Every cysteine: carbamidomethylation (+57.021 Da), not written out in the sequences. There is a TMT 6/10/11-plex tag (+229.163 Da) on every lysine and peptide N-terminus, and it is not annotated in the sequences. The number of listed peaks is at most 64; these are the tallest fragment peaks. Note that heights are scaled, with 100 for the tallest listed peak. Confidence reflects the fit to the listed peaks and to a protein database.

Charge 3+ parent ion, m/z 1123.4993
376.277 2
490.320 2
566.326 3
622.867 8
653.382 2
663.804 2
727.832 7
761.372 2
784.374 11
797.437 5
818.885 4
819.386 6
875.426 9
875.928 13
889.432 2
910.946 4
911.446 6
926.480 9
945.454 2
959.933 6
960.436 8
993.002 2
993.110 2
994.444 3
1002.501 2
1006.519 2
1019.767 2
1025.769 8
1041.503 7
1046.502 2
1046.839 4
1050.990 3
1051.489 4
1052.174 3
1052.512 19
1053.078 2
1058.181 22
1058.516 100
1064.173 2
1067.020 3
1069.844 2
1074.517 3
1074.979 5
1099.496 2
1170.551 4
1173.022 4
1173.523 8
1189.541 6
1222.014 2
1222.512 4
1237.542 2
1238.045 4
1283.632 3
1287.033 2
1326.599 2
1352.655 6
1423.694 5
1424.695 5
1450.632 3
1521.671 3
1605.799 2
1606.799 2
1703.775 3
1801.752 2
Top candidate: LCEEQGQDHQIS(+79.97)IAS(+79.97)LEDEGSYNK (confidence 99%)
Mods: phosphorylation on S12 and phosphorylation on S15; Elemental formula: C129[13C]8H218N34[15N]2O56P2S; Precursor error: +1.1 ppm; Matched intensity: 48%; Bonds covered: 17 of 23; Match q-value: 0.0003; From protein: SPRY domain, putative (PF3D7_0826300, Q8IB96); Position in protein: 106-129; Neutral mass: 3367.476 Da; Order not fixed by the main ion series: L1-E4, G6-Q7, S12-I13, G20-S21
Assigned peaks:
* 376.277 = y1
* 490.320 = y2
* 653.382 = y3
* 663.804 = b9++
* 727.832 = b10++
* 761.372 = b4
* 784.374 = b11++
* 797.437 = y5
* 818.885 = b12-H3PO4++
* 819.386 = b12-H3PO4++ isotope
* 875.426 = b13-H3PO4++
* 875.928 = b13-H3PO4++ isotope
* 889.432 = b5
* 910.946 = b14-H3PO4++
* 911.446 = b14-H3PO4++ isotope
* 926.480 = y6
* 959.933 = b14++
* 960.436 = b14++ isotope
* 994.444 = b15-H3PO4++
* 1041.503 = y7
* 1050.990 = b16-H3PO4++
* 1051.489 = b16-H3PO4++ isotope
* 1074.517 = b7
* 1170.551 = y8
* 1173.022 = b18-H3PO4++
* 1173.523 = b18-H3PO4++ isotope
* 1189.541 = b8
* 1222.014 = b18++
* 1222.512 = b18++ isotope
* 1237.542 = b19-H3PO4++
* 1238.045 = b19-H3PO4++ isotope
* 1283.632 = y9
* 1326.599 = b9
* 1352.655 = y10-H3PO4
* 1423.694 = y11-H3PO4
* 1424.695 = y11-H3PO4 isotope
* 1450.632 = y10
* 1521.671 = y11
* 1703.775 = y13-H3PO4
* 1801.752 = y13

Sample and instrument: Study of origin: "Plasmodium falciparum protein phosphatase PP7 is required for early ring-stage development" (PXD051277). Material from Plasmodium falciparum 3D7 was analysed. The sample: strain: 3D7 DiCre PP7-HA:loxP; material: schizonts (saponin-lysed parasite pellet); medium: RPMI 1640 with Albumax II in human erythrocytes; extract: SMOAC phosphopeptide enrichment, basic reversed-phase fractionation; tmt channels: vehicle (DMSO) vs rapamycin-induced PP7 disruption, 5 each; fraction: fraction 4. Proteolysis: trypsin. The instrument was Orbitrap Eclipse, and the fragmentation method was CID.